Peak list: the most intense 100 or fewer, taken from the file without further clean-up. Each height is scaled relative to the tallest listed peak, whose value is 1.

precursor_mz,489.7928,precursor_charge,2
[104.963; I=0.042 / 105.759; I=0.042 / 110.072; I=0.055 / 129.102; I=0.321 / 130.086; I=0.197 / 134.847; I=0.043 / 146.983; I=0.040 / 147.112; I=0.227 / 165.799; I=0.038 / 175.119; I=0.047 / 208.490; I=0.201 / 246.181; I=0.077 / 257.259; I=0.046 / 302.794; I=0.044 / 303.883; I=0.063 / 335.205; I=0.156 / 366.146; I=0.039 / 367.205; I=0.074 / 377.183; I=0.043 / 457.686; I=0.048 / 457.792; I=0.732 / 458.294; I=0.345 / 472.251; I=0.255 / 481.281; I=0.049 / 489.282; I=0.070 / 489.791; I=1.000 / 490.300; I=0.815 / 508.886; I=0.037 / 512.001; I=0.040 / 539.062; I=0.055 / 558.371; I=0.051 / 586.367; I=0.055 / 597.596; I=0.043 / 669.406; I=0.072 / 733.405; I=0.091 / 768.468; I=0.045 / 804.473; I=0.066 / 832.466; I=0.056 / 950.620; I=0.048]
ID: KRTTVM(ox)VK
Posterior probability: 90%
Modifications: oxidation on M6; Monoisotopic mass: 977.5692 Da; Precursor error: +1.9 ppm; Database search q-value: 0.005; Protein: Alpha-2-macroglobulin (A2M, P01023); Location: 116-123; Neutral mass: 977.571 Da; Residues whose order the peaks leave open: K1-V5
Ion assignments: p 2+ = 489.791, p-CH4SO 2+ = 457.792, p-CH4SO 2+ M+1 = 458.294, y1-H2O = 129.102, y1 = 147.112, y1-NH3 = 130.086, b6 = 733.405, y2 = 246.181, b6 2+ = 367.205, b6-CH4SO = 669.406, a7 = 804.473, b7 = 832.466, b5 = 586.367, a5 = 558.371, p-NH3 2+ = 481.281, b7-CH4SO = 768.468

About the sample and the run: The sample is from Homo sapiens. Proteins were digested with trypsin. The spectra come from Q Exactive, and fragmentation was by HCD.